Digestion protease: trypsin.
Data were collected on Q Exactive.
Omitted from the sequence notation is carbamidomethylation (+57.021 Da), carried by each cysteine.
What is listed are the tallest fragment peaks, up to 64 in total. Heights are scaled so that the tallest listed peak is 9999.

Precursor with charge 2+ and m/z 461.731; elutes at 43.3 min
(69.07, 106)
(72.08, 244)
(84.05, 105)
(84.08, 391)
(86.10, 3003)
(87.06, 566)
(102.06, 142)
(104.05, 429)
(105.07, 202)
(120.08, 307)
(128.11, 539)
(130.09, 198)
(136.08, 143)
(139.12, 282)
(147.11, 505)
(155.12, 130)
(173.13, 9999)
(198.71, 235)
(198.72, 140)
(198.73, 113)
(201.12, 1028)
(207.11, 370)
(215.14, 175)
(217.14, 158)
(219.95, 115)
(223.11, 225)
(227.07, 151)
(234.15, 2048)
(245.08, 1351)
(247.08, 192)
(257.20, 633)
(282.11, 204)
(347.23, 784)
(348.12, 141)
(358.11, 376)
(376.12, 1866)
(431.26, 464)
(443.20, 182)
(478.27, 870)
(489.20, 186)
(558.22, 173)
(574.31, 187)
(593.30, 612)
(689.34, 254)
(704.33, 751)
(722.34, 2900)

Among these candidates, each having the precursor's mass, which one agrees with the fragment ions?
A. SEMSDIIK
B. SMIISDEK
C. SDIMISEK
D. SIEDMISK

Answer D: SIEDMISK. Matching b and y ions: 2 for A, 1 for B, 1 for C and 7 for D.

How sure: confident, 99%
Labelled peaks: 84.05: immonium E-18; 84.08: immonium K-17; 86.10: immonium L/I; 102.06: immonium E; 104.05: immonium M; 130.09: y1-17; 147.11: y1; 173.13: a2; 201.12: b2; 227.07: int ED-18; 234.15: y2; 245.08: int ED; 247.08: int DM; 347.23: y3; 358.11: int EDM-18; 376.12: int EDM; 478.27: y4; 489.20: int IEDM; 558.22: b5-18; 593.30: y5; 704.33: y6-18; 722.34: y6